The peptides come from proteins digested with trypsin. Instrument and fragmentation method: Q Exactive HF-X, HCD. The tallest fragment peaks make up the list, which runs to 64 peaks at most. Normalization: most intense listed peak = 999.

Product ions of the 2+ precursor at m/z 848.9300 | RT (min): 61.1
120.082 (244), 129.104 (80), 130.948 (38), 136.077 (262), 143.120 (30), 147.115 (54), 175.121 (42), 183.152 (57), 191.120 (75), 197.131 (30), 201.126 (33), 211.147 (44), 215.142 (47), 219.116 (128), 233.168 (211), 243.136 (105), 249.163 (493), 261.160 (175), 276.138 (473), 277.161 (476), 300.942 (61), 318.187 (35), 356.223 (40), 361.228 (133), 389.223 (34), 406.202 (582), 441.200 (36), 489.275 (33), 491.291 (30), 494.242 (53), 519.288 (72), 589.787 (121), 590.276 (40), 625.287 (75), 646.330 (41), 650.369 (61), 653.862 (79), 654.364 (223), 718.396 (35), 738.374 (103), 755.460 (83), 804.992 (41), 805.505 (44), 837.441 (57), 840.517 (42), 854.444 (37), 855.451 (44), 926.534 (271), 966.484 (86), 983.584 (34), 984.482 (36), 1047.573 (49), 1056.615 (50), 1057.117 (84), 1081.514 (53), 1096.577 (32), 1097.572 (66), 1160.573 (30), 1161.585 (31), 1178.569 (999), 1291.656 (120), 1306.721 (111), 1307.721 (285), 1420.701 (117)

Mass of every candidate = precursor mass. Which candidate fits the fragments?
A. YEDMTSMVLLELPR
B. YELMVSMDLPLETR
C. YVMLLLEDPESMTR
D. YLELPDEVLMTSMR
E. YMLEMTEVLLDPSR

D. Looking at matched b and y ions, we get 1 for A, 4 for B, 2 for C, 14 for D and 1 for E.

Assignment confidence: confident, 99%
Annotation:
ion	m/z
y1+	175.121
y4+	494.242
y5+	625.287
y6+	738.374
y7+	837.441
y8+	966.484
y9+	1081.514
y10+	1178.569
y10++	589.787
y11+	1291.656
y11++	646.330
y12+	1420.701
b2+	277.161
b3+	406.202
b4+	519.288
a2+	249.163
a4+	491.291
internal-LP-CO	183.152
internal-LP	211.147
internal-LE-CO	215.142
internal-LE	243.136
internal-LEL	356.223
internal-PDEV	441.200
imm Y	136.077